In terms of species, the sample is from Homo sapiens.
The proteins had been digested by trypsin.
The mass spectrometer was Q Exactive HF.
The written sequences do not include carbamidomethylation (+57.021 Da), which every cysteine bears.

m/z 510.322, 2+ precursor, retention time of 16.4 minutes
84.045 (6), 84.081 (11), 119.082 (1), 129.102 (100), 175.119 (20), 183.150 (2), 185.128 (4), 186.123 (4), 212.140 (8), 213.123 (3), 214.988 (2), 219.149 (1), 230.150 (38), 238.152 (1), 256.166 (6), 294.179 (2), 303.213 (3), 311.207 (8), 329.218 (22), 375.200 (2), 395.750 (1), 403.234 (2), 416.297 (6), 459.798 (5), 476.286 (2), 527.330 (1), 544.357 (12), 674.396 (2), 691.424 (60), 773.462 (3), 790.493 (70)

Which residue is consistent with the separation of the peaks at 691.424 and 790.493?
The residue matching the gap of 99.069 is valine (V), residue mass 99.068.

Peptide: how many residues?
8 residues.

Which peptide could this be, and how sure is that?
TKVFQLKR
Confidence: 0.99

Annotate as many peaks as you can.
[(84.045, "Imm-Q-NH3"), (84.081, "Imm-K-NH3"), (175.119, "y1"), (212.140, "b2-H2O"), (213.123, "b2-NH3"), (230.150, "b2"), (303.213, "y2"), (311.207, "b3-H2O"), (329.218, "b3"), (375.200, "int. VFQ"), (395.750, "y6 2+"), (416.297, "y3"), (459.798, "y7 2+"), (476.286, "b4"), (527.330, "y4-NH3"), (544.357, "y4"), (674.396, "y5-NH3"), (691.424, "y5"), (773.462, "y6-NH3"), (790.493, "y6")]

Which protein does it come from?
Alpha-2-macroglobulin (A2M, P01023), residues 306 to 313.